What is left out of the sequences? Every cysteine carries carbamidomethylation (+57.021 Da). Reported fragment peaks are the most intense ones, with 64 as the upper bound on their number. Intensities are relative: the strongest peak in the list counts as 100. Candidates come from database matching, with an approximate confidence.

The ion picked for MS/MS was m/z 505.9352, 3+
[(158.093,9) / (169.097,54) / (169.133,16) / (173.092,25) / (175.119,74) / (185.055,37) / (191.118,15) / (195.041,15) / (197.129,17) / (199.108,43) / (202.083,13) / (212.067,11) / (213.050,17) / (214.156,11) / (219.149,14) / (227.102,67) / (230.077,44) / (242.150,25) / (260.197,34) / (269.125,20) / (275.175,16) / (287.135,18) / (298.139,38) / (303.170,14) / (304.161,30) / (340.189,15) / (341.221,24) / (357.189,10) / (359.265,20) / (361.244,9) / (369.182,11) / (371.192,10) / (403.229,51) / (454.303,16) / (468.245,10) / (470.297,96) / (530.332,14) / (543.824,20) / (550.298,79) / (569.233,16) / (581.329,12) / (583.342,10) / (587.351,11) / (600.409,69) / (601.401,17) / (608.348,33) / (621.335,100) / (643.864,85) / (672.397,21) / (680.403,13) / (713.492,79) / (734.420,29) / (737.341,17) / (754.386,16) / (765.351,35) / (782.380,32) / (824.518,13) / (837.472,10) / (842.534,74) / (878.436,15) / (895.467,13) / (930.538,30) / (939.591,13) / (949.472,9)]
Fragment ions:
y1: 175.119
y2: 304.161
y3: 403.229
y4: 550.298
y5: 621.335
y6: 734.420
y8: 930.538
y9 2+: 543.824
y10 2+: 608.348
y11 2+: 643.864
b2: 230.077
b7: 782.380
b8: 895.467
y1-NH3: 158.093
y2-NH3: 287.135
b2-H2O: 212.067
b2-NH3: 213.050
b5-NH3: 569.233
b7-NH3: 765.351
b8-NH3: 878.436
b9-NH3: 949.472
a2: 202.083
a7: 754.386
int(PV-CO): 169.133
int(PV): 197.129
int(AER): 357.189
Possible identities:
#1 DNAERPVLAFVER (99%)
PTMs: none | Monoisotopic mass: 1514.7841 Da | Cleavages seen: 10 of 12 | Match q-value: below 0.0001 | Source protein: 4Fe-4S ferredoxin, iron-sulfur binding protein (Rmet_2764, Q1LJN9) | Measured neutral mass: 1514.784 Da | Residues whose order the peaks leave open: D1-N2, P6-V7

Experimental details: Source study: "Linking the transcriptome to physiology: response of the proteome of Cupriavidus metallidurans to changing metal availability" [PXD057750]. The sample was taken from Cupriavidus metallidurans CH34. Experimental condition: medium: Tris-buffered mineral salt medium with sodium gluconate. The digestion used trypsin. Acquisition: HCD on Orbitrap Exploris 480.